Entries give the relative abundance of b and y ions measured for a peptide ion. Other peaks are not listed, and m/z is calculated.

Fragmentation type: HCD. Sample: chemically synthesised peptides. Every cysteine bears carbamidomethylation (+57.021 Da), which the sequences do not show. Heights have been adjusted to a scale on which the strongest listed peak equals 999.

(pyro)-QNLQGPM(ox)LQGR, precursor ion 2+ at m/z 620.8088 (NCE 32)
175.119 / 100 [y1+]
226.082 / 70 [b2+]
232.140 / 400 [y2+]
339.166 / 490 [b3+]
359.189 / 170 [y6++]
360.199 / 260 [y3+]
387.700 / 70 [y7++]
451.729 / 70 [y8++]
467.225 / 80 [b4+]
473.283 / 200 [y4+]
524.246 / 140 [b5+]
717.371 / 340 [y6+]
768.334 / 10 [b7+]
774.393 / 999 [y7+]
902.451 / 110 [y8+]

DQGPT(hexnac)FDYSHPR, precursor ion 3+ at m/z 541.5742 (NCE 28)
175.119 / 60 [y1+]
244.093 / 999 [b2+]
272.172 / 999 [y2+]
301.114 / 270 [b3+]
409.231 / 260 [y3+]
461.214 / 190 [y7++]
496.263 / 250 [y4+]
659.326 / 649 [y5+]
661.804 / 60 [y9++]
690.315 / 190 [y10++]
774.353 / 539 [y6+]
921.421 / 420 [y7+]

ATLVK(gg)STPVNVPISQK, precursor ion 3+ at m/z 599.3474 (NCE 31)
147.113 / 90 [y1+]
173.092 / 140 [b2+]
275.171 / 30 [y2+]
286.176 / 60 [b3+]
286.674 / 140 [y5++]
362.203 / 180 [y3+]
385.245 / 50 [b4+]
456.761 / 10 [b8++]
475.287 / 40 [y4+]
491.290 / 160 [y9++]
506.295 / 10 [b9++]
563.317 / 10 [b10++]
572.340 / 999 [y5+]
627.382 / 50 [b5+]
671.409 / 100 [y6+]
706.399 / 110 [y12++]
755.933 / 80 [y13++]
785.452 / 340 [y7+]
812.475 / 50 [y14++]
815.462 / 100 [b7+]
884.520 / 60 [y8+]
981.573 / 210 [y9+]
1011.583 / 40 [b9+]
1125.626 / 50 [b10+]
1169.652 / 60 [y11+]

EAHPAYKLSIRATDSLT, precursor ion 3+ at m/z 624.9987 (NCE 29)
120.066 / 929 [y1+]
233.150 / 80 [y2+]
320.182 / 10 [y3+]
338.146 / 759 [b3+]
435.199 / 20 [b4+]
455.743 / 30 [b8++]
506.236 / 30 [b5+]
633.851 / 10 [b11++]
669.299 / 50 [b6+]
684.380 / 20 [y12++]
719.894 / 30 [b13++]
768.425 / 320 [y14++]
777.407 / 340 [b14++]
797.394 / 40 [b7+]
820.923 / 999 [b15++]
876.479 / 30 [y8+]
877.465 / 519 [b16++]
963.511 / 90 [y9+]
1076.595 / 60 [y10+]

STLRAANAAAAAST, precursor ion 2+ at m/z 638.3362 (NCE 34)
120.066 / 160 [y1+]
189.087 / 360 [b2+]
207.098 / 390 [y2+]
278.135 / 20 [y3+]
357.698 / 90 [b7++]
393.217 / 739 [b8++]
428.735 / 999 [b9++]
458.272 / 60 [b4+]
464.254 / 659 [b10++]
499.773 / 100 [b11++]
529.309 / 60 [b5+]
600.346 / 90 [b6+]
714.389 / 140 [b7+]
785.426 / 370 [b8+]
856.464 / 509 [b9+]
927.501 / 500 [b10+]
998.538 / 350 [b11+]
1069.575 / 280 [b12+]

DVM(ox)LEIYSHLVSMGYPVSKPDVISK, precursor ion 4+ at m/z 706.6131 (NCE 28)
147.113 / 250 [y1+]
215.103 / 450 [b2+]
234.145 / 200 [y2+]
362.138 / 649 [b3+]
446.297 / 100 [y4+]
475.222 / 100 [b4+]
535.316 / 999 [y10++]
604.265 / 100 [b5+]
609.297 / 100 [b10++]
616.848 / 100 [y11++]
645.359 / 200 [y12++]
648.680 / 150 [y18+++]
658.377 / 400 [y6+]
703.035 / 350 [y19+++]
710.879 / 100 [y13++]
740.729 / 450 [y20+++]
754.395 / 549 [y14++]
783.743 / 500 [y21+++]
803.929 / 250 [y15++]
821.438 / 749 [y22+++]
860.471 / 200 [y16++]
870.450 / 649 [y23+++]
873.504 / 400 [y8+]
929.001 / 150 [y17++]
972.572 / 250 [y9+]
1054.048 / 100 [y19++]
1069.625 / 649 [y10+]
1110.590 / 150 [y20++]
1175.112 / 100 [y21++]
1217.587 / 100 [b10+]
1231.654 / 100 [y22++]

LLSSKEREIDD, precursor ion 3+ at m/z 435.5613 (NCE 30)
134.045 / 160 [y1+]
227.175 / 110 [b2+]
249.072 / 150 [y2+]
452.722 / 150 [y7++]
472.264 / 50 [b8++]
496.238 / 190 [y8++]
539.754 / 999 [y9++]
586.320 / 50 [b10++]
596.296 / 559 [y10++]
647.299 / 70 [y5+]
776.342 / 190 [y6+]
904.437 / 100 [y7+]
991.469 / 70 [y8+]
1078.501 / 30 [y9+]

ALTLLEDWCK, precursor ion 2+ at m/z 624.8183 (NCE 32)
147.113 / 90 [y1+]
185.128 / 579 [b2+]
286.176 / 440 [b3+]
307.143 / 460 [y2+]
399.260 / 100 [b4+]
425.692 / 30 [y6++]
482.234 / 20 [y7++]
493.223 / 370 [y3+]
512.344 / 10 [b5+]
608.250 / 350 [y4+]
737.292 / 619 [y5+]
850.376 / 999 [y6+]
963.460 / 320 [y7+]
1064.508 / 450 [y8+]

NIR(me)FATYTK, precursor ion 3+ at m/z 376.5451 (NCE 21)
147.113 / 110 [y1+]
199.629 / 20 [b3++]
206.116 / 40 [y3++]
228.134 / 40 [b2+]
248.160 / 210 [y2+]
256.639 / 130 [y4++]
273.163 / 30 [b4++]
308.682 / 30 [b5++]
365.692 / 20 [y6++]
398.251 / 60 [b3+]
411.224 / 350 [y3+]
450.751 / 999 [y7++]
507.293 / 539 [y8++]
545.319 / 70 [b4+]
583.309 / 100 [y5+]
616.357 / 60 [b5+]
717.404 / 10 [b6+]
730.377 / 80 [y6+]

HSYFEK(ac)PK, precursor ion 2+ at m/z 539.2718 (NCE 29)
147.113 / 290 [y1+]
225.098 / 659 [b2+]
244.166 / 739 [y2+]
388.162 / 30 [b3+]
414.271 / 230 [y3+]
543.314 / 40 [y4+]
664.273 / 100 [b5+]
690.382 / 330 [y5+]
834.378 / 390 [b6+]
853.445 / 579 [y6+]
940.477 / 999 [y7+]

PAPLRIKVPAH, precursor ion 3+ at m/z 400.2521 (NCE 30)
156.077 / 869 [y1+]
169.097 / 300 [b2+]
227.114 / 70 [y2+]
324.167 / 310 [y3+]
388.761 / 50 [b7++]
423.235 / 40 [y4+]
438.295 / 90 [b8++]
467.303 / 40 [y8++]
515.830 / 999 [y9++]
551.348 / 330 [y10++]
664.414 / 10 [y6+]
776.514 / 10 [b7+]
875.583 / 260 [b8+]